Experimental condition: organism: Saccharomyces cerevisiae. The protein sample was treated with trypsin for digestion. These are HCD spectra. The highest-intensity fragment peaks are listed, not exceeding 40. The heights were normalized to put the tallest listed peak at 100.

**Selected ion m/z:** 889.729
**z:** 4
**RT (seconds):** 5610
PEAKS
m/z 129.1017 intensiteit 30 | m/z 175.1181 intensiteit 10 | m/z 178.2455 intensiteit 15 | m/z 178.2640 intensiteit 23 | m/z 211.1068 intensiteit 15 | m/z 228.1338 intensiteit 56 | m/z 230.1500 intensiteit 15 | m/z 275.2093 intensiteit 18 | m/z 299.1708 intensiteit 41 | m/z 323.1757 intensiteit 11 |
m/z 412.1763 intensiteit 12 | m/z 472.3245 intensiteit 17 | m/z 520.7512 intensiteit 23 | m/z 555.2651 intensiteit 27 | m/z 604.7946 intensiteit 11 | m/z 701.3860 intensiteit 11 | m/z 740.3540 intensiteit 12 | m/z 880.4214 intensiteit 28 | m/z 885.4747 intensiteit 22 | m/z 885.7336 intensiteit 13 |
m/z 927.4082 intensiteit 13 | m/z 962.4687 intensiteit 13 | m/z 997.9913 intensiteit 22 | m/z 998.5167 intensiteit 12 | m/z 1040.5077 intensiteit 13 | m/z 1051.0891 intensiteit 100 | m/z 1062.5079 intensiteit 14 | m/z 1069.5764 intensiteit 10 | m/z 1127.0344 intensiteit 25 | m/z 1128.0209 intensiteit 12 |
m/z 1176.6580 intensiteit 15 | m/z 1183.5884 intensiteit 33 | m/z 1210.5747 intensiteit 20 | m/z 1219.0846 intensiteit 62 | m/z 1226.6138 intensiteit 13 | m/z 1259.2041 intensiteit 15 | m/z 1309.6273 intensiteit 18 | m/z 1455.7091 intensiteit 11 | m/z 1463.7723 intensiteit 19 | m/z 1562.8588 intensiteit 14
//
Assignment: AAAHEHYFLSVTKPGVTAIVGTEGNKDTFLILR
Est. probability: 90%
Formula: C162H255N43O47 | Calculated monoisotopic mass: 3554.8886 Da | Share of listed intensity explained: 37% | Measured neutral mass: 3554.887 Da | Order taken from the database: A1-F8, S10-V11, T12-K13, P14-I19, G21-E23, G24-L32
Peaks accounted for: 175.1181 is y1, 520.7512 is b9^2, 555.2651 is b10-H2O^2, 604.7946 is b11-H2O^2, 885.4747 is precursor-NH3^4, 885.7336 is precursor-NH3^4+i, 927.4082 is b8, 1040.5077 is b9, 1051.0891 is y20^2, 1176.6580 is y10, 1226.6138 is b11, 1309.6273 is b12-H2O, 1455.7091 is b13, 1463.7723 is y13, 1562.8588 is y14